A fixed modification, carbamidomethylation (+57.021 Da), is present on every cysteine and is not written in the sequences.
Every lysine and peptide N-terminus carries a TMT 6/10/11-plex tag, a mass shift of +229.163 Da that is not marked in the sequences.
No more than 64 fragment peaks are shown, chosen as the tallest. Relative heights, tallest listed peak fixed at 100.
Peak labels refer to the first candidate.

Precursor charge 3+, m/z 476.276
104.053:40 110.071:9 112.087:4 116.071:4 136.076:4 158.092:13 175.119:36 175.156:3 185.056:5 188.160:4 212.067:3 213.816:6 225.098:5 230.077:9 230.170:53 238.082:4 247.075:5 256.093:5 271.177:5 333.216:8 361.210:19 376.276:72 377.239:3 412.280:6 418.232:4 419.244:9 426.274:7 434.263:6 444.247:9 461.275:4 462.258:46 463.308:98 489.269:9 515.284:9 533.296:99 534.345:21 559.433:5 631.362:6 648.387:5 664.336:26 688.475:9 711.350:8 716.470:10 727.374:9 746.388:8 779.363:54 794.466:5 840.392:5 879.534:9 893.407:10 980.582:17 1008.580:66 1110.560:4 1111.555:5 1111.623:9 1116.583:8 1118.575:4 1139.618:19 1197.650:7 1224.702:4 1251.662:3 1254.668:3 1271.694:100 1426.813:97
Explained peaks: 175.119 -> y1 +R, 419.244 -> y3 +ML, 711.350 -> y5 +YE, 840.392 -> y6 +E, 716.470 -> b2 +KE, 879.534 -> b3 +Y, 1008.580 -> b4 +E, 1139.618 -> b5 +M, 158.092 -> y1-NH3, 271.177 -> y2-NH3, 559.433 -> a1, 688.475 -> a2, 980.582 -> a4, 1111.623 -> a5, 1426.813 -> precursor, 104.053 -> immonium M, 112.087 -> immonium R-NH3, 136.076 -> immonium Y, 230.170 -> whole tag
Match: KEYEMLR, confident, 99%
PTMs: only the fixed ones
Chemical formula: C58[13C]8H109N13[15N]2O17S
Monoisotopic mass: 1425.8056 Da
Share of listed intensity explained: 36%
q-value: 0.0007

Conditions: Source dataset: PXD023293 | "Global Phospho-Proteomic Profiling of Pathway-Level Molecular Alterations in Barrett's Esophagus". The analysed material came from Homo sapiens. Sample details: material: esophageal biopsy; multiplexed: Barrett's esophagus, paired adjacent normal and non-Barrett's control biopsies. Enzyme: trypsin. The experiment used Q Exactive HF-X as its mass spectrometer. The peak lists were processed by MaxQuant, which moves fragments of known charge to their 1+ m/z.